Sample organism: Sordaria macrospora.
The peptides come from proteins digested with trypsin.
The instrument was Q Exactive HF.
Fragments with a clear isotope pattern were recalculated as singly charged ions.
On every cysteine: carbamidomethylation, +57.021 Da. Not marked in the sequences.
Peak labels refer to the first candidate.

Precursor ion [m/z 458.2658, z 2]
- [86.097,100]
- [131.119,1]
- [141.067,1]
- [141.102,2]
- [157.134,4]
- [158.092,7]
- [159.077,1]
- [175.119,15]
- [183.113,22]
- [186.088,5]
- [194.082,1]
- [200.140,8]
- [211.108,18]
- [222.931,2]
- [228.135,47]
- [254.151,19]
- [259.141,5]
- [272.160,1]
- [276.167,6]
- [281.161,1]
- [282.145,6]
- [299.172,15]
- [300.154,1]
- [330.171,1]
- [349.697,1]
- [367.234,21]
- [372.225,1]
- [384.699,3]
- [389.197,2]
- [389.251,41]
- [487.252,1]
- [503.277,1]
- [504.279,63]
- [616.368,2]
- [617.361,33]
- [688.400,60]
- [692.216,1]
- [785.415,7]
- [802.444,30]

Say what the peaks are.
175.119 y1 +R, 276.167 y2 +T, 389.251 y3 +L, 504.279 y4 +D, 617.361 y5 +L, 688.400 y6 +A, 802.444 y7 +N, 228.135 b2 +LN, 299.172 b3 +A, 158.092 y1-NH3, 259.141 y2-NH3, 372.225 y3-NH3, 487.252 y4-NH3, 785.415 y7-NH3, 211.108 b2-NH3, 281.161 b3-H2O, 282.145 b3-NH3, 200.140 a2, 186.088 int. NA, 300.154 int. ALD, 86.097 L/I immonium

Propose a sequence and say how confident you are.
LNALDLTR (99%)

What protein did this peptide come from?
BCAS2 protein (SMACR_03234, A0A8S8ZWN6), residues 82 to 89.